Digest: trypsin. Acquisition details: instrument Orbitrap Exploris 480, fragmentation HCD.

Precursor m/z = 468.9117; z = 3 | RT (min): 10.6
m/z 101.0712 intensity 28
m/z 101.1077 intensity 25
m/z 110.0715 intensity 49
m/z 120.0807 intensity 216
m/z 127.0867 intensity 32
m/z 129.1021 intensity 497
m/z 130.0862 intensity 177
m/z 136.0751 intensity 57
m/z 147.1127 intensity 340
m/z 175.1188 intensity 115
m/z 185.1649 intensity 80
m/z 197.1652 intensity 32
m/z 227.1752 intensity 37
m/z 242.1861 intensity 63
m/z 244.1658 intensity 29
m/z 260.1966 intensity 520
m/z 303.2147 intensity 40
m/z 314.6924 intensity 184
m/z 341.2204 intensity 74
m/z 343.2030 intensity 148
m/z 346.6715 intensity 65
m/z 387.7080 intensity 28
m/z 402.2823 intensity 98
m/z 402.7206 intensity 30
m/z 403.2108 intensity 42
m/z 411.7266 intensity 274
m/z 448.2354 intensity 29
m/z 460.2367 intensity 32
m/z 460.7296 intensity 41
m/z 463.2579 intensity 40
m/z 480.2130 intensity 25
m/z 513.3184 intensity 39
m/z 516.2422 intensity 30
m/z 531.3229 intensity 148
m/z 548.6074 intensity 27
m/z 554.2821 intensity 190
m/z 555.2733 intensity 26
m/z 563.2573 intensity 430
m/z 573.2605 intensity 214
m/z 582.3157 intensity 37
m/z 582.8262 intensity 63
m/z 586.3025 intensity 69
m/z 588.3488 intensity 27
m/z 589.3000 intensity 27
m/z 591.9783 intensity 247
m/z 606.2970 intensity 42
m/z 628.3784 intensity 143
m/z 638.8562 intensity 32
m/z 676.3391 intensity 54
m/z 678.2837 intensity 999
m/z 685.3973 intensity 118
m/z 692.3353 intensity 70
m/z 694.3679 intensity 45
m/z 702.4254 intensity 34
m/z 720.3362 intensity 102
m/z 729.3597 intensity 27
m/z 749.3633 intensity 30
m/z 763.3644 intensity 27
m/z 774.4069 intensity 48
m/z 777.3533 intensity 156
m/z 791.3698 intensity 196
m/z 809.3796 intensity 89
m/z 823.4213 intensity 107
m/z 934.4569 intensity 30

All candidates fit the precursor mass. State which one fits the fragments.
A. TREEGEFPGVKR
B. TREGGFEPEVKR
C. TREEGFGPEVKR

C
Matched fragment ions of the b and y series: 5 for A, 7 for B and 12 for C.

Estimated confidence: firm, 99%
Ion assignments: 175.12 -> y1 | 303.21 -> y2 | 402.28 -> y3 | 531.32 -> y4 | 628.38 -> y5 | 314.69 -> y5(2+) | 685.40 -> y6 | 343.20 -> y6(2+) | 516.24 -> b4 | 573.26 -> b5 | 720.34 -> b6 | 777.35 -> b7 | 513.32 -> y4-18 | 692.34 -> a6 | 101.11 -> immonium K | 120.08 -> immonium F